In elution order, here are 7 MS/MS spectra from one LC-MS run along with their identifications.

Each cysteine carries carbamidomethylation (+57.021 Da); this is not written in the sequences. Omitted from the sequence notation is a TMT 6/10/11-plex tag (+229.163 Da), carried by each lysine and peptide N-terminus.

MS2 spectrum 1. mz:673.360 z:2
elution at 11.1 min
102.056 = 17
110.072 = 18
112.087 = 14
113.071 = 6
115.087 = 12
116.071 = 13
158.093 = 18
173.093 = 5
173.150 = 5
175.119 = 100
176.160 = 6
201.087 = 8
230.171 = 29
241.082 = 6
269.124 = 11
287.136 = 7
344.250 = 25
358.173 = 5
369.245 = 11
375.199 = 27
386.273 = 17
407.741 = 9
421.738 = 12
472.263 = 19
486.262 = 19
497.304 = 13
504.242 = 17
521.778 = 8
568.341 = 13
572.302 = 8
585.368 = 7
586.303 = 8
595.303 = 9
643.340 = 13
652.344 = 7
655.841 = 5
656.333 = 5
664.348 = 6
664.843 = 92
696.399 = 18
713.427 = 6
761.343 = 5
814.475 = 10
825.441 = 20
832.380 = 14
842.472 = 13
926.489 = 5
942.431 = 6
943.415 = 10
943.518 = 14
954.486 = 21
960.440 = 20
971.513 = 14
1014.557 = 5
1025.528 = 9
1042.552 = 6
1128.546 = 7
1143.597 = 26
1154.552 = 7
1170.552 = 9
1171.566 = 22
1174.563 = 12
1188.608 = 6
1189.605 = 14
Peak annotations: 175.12 (y1), 375.20 (y3), 504.24 (y4), 761.34 (y6), 832.38 (y7), 960.44 (y8), 386.27 (b1), 585.37 (b3), 713.43 (b4), 842.47 (b5), 421.74 (b5++), 971.51 (b6), 486.26 (b6++), 1042.55 (b7), 521.78 (b7++), 586.30 (b8++), 158.09 (y1-NH3), 287.14 (y2-NH3), 358.17 (y3-NH3), 942.43 (y8-H2O), 943.42 (y8-NH3), 497.30 (b2-NH3), 568.34 (b3-NH3), 696.40 (b4-NH3), 825.44 (b5-NH3), 954.49 (b6-NH3), 1025.53 (b7-NH3), 814.48 (a5), 943.52 (a6), 1014.56 (a7), 664.35 (precursor-H2O++), 664.84 (precursor-NH3++), 173.09 (int. EA-CO), 201.09 (int. EA), 102.06 (imm E), 112.09 (imm R-NH3), 230.17 (whole tag)
First choice: RQAQEEAER
Posterior probability: 0.99
Lower-ranked matches: n/a
Modifications: only the fixed ones
Theoretical neutral mass: 1344.6949 Da
Backbone bonds with an ion: 8 of 8
Observed mass: 1344.705 Da

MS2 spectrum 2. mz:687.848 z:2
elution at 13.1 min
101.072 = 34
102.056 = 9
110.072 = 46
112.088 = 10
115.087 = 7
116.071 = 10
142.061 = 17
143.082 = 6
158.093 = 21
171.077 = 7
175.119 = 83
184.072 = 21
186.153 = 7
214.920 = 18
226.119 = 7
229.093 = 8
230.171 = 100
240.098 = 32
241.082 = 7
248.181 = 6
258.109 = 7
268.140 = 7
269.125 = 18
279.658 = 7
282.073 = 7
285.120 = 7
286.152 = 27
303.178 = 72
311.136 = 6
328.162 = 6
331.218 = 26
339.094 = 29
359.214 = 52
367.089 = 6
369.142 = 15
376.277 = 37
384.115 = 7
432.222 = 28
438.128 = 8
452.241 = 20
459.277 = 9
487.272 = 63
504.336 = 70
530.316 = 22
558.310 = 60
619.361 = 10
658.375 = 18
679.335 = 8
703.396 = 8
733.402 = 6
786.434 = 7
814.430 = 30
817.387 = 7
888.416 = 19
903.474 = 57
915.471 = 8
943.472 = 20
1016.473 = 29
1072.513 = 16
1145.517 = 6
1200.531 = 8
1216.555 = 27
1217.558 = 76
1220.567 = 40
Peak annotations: 175.12 (y1), 303.18 (y2), 432.22 (y3), 817.39 (y6), 888.42 (y7), 1016.47 (y8), 359.21 (b1), 487.27 (b2), 558.31 (b3), 814.43 (b5), 943.47 (b6), 1072.51 (b7), 158.09 (y1-NH3), 286.15 (y2-NH3), 331.22 (a1), 459.28 (a2), 530.32 (a3), 786.43 (a5), 915.47 (a6), 679.34 (precursor-NH3++), 240.10 (int. QE-H2O), 258.11 (int. QE), 328.16 (int. QAQ), 101.07 (imm Q), 102.06 (imm E), 112.09 (imm R-NH3), 230.17 (whole tag)
First choice: EQAQQEEQR
Posterior probability: 0.99
Lower-ranked matches: n/a
Modifications: only the fixed ones
Theoretical neutral mass: 1373.6738 Da
Backbone bonds with an ion: 7 of 8
Observed mass: 1373.681 Da

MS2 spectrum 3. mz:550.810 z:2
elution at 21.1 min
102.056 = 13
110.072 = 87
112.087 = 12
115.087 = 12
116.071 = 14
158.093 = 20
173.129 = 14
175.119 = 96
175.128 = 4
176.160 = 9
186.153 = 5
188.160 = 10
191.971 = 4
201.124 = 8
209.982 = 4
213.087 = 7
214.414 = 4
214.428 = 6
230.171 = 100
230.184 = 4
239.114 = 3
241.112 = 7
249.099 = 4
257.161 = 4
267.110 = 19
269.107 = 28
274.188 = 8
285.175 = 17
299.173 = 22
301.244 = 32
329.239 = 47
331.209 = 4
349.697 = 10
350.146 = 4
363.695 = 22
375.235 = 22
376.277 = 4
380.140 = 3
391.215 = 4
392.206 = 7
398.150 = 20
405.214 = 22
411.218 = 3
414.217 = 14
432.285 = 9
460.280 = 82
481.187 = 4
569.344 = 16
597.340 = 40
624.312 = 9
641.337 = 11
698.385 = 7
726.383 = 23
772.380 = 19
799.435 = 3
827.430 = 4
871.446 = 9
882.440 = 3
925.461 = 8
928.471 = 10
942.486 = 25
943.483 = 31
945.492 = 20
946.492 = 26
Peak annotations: 175.12 (y1), 274.19 (y2), 375.24 (y3), 641.34 (y5), 772.38 (y6), 329.24 (b1), 460.28 (b2), 597.34 (b3), 726.38 (b4), 363.70 (b4++), 827.43 (b5), 414.22 (b5++), 158.09 (y1-NH3), 257.16 (y2-NH3), 624.31 (y5-NH3), 405.21 (b5-H2O++), 301.24 (a1), 432.29 (a2), 569.34 (a3), 698.39 (a4), 799.44 (a5), 173.13 (int. TV-CO), 201.12 (int. TV), 239.11 (int. HE-CO), 241.11 (int. MH-CO), 249.10 (int. HE-H2O), 267.11 (int. HE), 269.11 (int. MH), 380.14 (int. MHE-H2O), 398.15 (int. MHE), 102.06 (imm E), 110.07 (imm H), 112.09 (imm R-NH3), 230.17 (whole tag)
First choice: VMHETVR
Posterior probability: 0.99
Lower-ranked matches: n/a
Modifications: only the fixed ones
Theoretical neutral mass: 1099.6011 Da
Backbone bonds with an ion: 6 of 6
Observed mass: 1099.605 Da

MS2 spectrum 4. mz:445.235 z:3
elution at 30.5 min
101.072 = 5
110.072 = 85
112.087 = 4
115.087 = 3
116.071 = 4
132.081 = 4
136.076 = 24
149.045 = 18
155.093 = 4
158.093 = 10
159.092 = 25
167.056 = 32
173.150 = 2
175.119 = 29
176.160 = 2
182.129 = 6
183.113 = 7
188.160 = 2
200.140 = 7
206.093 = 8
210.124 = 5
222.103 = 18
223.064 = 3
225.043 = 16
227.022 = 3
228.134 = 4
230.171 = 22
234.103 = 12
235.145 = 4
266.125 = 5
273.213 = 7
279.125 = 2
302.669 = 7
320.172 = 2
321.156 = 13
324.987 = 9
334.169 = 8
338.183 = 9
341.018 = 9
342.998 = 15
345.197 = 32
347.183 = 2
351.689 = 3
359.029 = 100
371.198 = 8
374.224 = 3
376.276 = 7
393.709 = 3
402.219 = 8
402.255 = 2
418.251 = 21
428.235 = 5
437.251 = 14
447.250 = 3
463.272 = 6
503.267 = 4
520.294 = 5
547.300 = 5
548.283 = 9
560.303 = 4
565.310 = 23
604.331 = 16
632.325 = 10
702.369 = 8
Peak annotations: 175.12 (y1), 338.18 (y2), 437.25 (y3), 565.31 (y4), 702.37 (y5), 351.69 (y5++), 345.20 (b1), 632.33 (b3), 158.09 (y1-NH3), 320.17 (y2-H2O), 321.16 (y2-NH3), 547.30 (y4-H2O), 548.28 (y4-NH3), 428.24 (b2-H2O), 418.25 (a2), 604.33 (a3), 200.14 (int. QV-CO), 228.13 (int. QV), 266.13 (int. HQ), 101.07 (imm Q), 110.07 (imm H), 112.09 (imm R-NH3), 136.08 (imm Y), 159.09 (imm W), 230.17 (whole tag)
First choice: DTWHQVYR
Posterior probability: 0.99
Lower-ranked matches: n/a
Modifications: only the fixed ones
Theoretical neutral mass: 1332.6778 Da
Backbone bonds with an ion: 6 of 7
Observed mass: 1332.683 Da

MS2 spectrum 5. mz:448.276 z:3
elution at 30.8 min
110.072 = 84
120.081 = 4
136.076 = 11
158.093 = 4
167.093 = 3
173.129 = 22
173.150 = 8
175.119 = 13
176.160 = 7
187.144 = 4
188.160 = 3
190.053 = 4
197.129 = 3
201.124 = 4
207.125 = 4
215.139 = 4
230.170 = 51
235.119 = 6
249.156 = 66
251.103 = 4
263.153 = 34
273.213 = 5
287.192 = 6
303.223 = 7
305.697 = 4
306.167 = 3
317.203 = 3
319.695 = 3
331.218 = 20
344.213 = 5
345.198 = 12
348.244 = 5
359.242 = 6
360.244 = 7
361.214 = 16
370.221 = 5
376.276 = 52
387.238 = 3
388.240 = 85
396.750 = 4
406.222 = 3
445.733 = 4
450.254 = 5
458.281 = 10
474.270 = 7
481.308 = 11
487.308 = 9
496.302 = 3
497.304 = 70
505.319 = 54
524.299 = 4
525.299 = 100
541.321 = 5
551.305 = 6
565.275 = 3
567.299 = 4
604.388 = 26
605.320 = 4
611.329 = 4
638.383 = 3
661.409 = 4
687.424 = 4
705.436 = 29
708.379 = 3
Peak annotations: 376.28 (y1), 505.32 (y2), 604.39 (y3), 705.44 (y4), 331.22 (b1), 388.24 (b2), 525.30 (b3), 263.15 (b3++), 638.38 (b4), 319.70 (b4++), 370.22 (b5++), 487.31 (y2-H2O), 687.42 (y4-H2O), 344.21 (y4-H2O++), 361.21 (b5-H2O++), 303.22 (a1), 360.24 (a2), 497.30 (a3), 173.13 (int. TV-CO), 187.14 (int. IT-CO), 197.13 (int. IT-H2O), 201.12 (int. TV), 215.14 (int. IT), 110.07 (imm H), 230.17 (whole tag)
First choice: TGHITVEK
Posterior probability: 0.99
Lower-ranked matches: n/a
Modifications: only the fixed ones
Theoretical neutral mass: 1341.8022 Da
Backbone bonds with an ion: 7 of 7
Observed mass: 1341.806 Da

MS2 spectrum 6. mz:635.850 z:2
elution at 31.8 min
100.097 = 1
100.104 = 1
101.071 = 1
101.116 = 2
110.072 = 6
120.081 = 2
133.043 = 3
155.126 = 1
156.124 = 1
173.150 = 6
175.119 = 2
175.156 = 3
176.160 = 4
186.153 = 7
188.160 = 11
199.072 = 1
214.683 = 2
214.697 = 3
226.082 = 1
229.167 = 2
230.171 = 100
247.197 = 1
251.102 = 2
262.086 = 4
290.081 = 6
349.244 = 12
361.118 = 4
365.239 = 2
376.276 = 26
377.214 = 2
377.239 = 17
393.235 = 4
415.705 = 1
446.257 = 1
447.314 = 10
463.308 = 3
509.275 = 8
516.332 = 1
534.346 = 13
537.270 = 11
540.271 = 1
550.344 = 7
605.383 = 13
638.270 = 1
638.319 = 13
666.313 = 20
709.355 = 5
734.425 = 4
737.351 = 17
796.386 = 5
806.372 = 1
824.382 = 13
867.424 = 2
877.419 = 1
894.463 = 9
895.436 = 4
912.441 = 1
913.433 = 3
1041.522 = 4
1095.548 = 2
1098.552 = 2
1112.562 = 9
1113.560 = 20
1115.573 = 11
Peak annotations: 376.28 (y1), 447.31 (y2), 534.35 (y3), 605.38 (y4), 734.43 (y5), 894.46 (y6), 377.24 (b1), 537.27 (b2), 666.31 (b3), 737.35 (b4), 824.38 (b5), 516.33 (y3-H2O), 806.37 (b5-H2O), 349.24 (a1), 509.28 (a2), 638.32 (a3), 709.36 (a4), 796.39 (a5), 262.09 (int. CE-CO), 290.08 (int. CE), 361.12 (int. CEA), 120.08 (imm F), 133.04 (imm C(cam)), 230.17 (whole tag)
First choice: FCEASAK
Posterior probability: 0.99
Lower-ranked matches: n/a
Modifications: only the fixed ones
Theoretical neutral mass: 1269.6793 Da
Backbone bonds with an ion: 6 of 6
Observed mass: 1269.685 Da

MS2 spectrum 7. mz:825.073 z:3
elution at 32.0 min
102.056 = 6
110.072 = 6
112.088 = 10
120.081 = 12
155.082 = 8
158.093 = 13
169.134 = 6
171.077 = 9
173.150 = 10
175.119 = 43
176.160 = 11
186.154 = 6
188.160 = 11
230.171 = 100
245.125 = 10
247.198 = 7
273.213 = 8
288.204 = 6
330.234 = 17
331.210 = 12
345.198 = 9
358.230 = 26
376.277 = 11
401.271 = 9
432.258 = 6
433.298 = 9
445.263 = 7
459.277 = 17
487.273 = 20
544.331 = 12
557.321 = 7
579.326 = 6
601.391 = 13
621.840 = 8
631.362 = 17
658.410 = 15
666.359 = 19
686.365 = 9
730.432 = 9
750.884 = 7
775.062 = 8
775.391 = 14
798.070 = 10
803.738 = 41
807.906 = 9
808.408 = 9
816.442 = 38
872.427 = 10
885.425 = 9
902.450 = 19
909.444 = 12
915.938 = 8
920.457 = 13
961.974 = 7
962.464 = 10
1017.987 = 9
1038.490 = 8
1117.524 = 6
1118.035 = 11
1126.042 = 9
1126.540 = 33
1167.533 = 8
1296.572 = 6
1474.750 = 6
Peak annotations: 175.12 (y1), 432.26 (y4), 579.33 (y5), 666.36 (y6), 909.44 (y8), 1038.49 (y9), 1167.53 (y10), 1296.57 (y11), 920.46 (y14++), 358.23 (b1), 487.27 (b2), 158.09 (y1-NH3), 245.13 (y2-NH3), 330.23 (a1), 459.28 (a2), 803.74 (precursor-CH4SO+++), 544.33 (int. GKE), 102.06 (imm E), 112.09 (imm R-NH3), 120.08 (imm F), 230.17 (whole tag)
First choice: QEM(ox)GKEEEENESFGLSR
Posterior probability: 0.99
Lower-ranked matches: n/a
Modifications: oxidation on M3
Theoretical neutral mass: 2472.1844 Da
Backbone bonds with an ion: 11 of 16
Observed mass: 2472.197 Da

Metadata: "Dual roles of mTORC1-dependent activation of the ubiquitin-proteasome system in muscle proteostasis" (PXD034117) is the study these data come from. The sample originates from Mus musculus. The sample: material: skeletal muscle. Digestion: trypsin. Spectra were acquired on Q Exactive HF.